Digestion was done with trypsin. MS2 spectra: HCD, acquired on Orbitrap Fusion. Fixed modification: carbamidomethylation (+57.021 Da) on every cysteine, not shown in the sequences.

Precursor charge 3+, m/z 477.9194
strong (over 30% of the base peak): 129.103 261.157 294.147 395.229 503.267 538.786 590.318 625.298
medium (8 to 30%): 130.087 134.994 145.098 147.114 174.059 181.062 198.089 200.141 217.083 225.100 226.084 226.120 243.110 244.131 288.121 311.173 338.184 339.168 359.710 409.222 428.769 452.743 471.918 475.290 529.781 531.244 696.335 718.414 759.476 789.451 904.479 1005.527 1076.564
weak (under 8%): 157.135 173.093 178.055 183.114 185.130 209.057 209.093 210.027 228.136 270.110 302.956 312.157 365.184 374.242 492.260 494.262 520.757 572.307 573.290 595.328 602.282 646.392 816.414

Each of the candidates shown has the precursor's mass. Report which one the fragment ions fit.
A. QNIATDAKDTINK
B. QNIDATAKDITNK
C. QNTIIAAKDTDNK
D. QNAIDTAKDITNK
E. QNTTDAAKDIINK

The answer is A. Count the b and y ions that match: 17 for A, 12 for B, 4 for C, 12 for D and 5 for E.

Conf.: very high, 99%
Peak annotations: y1-H2O+ at 129.10 | y5+ at 590.32 | y10++ at 538.79 | y7++ at 395.23 | y9++ at 503.27 | y2+ at 261.16 | b6-H2O+ at 625.30 | y1+ at 147.11 | internal AK at 200.14 | b2-H2O+ at 225.10 | b2-NH3+ at 226.08 | y8+ at 904.48 | y6+ at 718.41 | y7+ at 789.45 | y4+ at 475.29 | b3-NH3+ at 339.17 | y2-NH3+ at 244.13 | y1-NH3+ at 130.09 | y8++ at 452.74 | y10-H2O++ at 529.78 | prec-H2O+++ at 471.92 | b3-H2O+ at 338.18 | b4-H2O+ at 409.22 | b2+ at 243.11 | internal TD at 217.08 | y9+ at 1005.53 | y6++ at 359.71 | b7-H2O+ at 696.34 | y10+ at 1076.56 | internal ATD at 288.12 | internal AT-CO at 145.10 | y11++ at 595.33 | internal AT at 173.09 | y3+ at 374.24 | internal ATD-H2O at 270.11 | internal IA at 185.13 | internal NI at 228.14 | y9-H2O++ at 494.26 | y5-NH3+ at 573.29 | b10-H2O++ at 520.76 | internal IA-CO at 157.14 | y5-H2O+ at 572.31